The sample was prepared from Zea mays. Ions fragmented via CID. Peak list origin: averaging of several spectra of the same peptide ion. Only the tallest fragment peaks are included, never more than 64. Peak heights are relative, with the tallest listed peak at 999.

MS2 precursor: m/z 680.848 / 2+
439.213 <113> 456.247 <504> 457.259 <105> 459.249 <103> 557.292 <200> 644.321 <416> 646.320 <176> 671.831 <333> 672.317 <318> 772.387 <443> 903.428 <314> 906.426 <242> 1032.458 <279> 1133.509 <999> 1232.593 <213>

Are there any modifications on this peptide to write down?
No.

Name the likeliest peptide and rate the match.
KVTEMQSTPRPS
Confidence in the match: near certain
Next best: n/a

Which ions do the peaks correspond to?
mz,ion
456.247,y4
557.292,y5
644.321,y6
772.387,y7
903.428,y8
1032.458,y9
1133.509,y10
1232.593,y11
439.213,y4-NH3
671.831,parent-H2O(2+)
672.317,parent-NH3(2+)
457.259,y4 isotope

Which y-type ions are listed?
y4, y5, y6, y7, y8, y9, y10 and y11.